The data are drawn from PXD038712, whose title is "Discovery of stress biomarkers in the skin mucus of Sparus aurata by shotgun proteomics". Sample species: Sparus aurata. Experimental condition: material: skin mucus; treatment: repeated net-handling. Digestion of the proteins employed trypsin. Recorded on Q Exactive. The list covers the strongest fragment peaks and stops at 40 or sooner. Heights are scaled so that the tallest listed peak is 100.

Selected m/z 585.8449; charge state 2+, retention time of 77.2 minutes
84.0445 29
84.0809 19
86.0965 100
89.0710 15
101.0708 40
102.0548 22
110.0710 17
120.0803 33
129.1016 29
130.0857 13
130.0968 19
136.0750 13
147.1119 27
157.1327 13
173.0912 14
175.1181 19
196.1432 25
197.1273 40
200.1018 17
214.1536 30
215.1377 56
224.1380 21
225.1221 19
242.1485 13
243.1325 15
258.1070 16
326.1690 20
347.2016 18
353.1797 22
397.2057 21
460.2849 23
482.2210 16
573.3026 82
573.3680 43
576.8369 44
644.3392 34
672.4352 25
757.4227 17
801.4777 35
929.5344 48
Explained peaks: y1 175.12, y3 347.20, y4 460.28, y5 573.37, y6 672.44, y7 801.48, y8 929.53, b2 242.15, b2-H2O 224.14, b2-NH3 225.12, b3-NH3 353.18, b4-NH3 482.22, a1 101.07, a2 214.15, precursor-H2O²⁺ 576.84, TA internal 173.09, LT-H2O internal 197.13, LT internal 215.14, QE internal 258.11, Imm-E-H2O 84.04, Imm-L/I 86.10, Imm-E 102.05
Candidates:
1. QLQEVLLTAR	0.99
Modifications: none
Formula: C51H91N15O16
Calculated mass: 1169.6768 Da
Error: -1.3 ppm
Share of listed intensity explained: 62%
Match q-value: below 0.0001
Species: Sparus aurata
Measured neutral mass: 1169.675 Da